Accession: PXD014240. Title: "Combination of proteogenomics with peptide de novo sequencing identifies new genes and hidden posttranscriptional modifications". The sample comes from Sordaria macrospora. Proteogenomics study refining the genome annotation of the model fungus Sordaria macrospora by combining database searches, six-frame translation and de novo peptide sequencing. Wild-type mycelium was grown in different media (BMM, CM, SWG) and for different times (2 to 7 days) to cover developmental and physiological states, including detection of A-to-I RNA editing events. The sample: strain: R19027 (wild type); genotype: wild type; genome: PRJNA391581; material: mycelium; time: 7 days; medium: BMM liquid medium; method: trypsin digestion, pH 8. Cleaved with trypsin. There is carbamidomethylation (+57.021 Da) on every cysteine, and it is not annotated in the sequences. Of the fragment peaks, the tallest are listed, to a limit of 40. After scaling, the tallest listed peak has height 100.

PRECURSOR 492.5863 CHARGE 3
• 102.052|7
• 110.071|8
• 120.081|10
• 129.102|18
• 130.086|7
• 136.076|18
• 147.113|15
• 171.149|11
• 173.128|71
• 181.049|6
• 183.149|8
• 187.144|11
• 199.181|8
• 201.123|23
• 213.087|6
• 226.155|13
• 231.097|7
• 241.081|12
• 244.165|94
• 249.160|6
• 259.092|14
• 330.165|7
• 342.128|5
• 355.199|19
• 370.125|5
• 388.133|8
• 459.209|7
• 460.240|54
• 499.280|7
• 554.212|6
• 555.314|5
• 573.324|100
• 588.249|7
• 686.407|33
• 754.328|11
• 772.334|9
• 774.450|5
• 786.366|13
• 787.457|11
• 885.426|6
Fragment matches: y1 +K 147.113, y2 +P 244.165, y4 +SE 460.240, y5 +L 573.324, y6 +I 686.407, y7 +T 787.457, b2 +SL 201.123, b3 +E 330.165, b4 +E 459.209, b5 +E 588.249, y1-H2O 129.102, y1-NH3 130.086, y2-H2O 226.155, y3-H2O 355.199, y5-H2O 555.314, b7-H2O 772.334, b8-H2O 885.426, a2 173.128, int ET-H2O 213.087, int ET 231.097, int EE-H2O 241.081, int EE 259.092, int EEE-H2O 370.125, int EEE 388.133
Ranked matches:
1. SLEEETTILSEPK (99%)
Chemical formula: C63H106N14O26
Precursor mass error: -2.2 ppm
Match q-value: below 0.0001
Protein: GB1/RHD3-type G domain-containing protein (SEY1, A0A8S8ZF01)
Location: 702-714
Neutral mass: 1474.737 Da
Residues the ladder does not order: S1-L2, S10-E11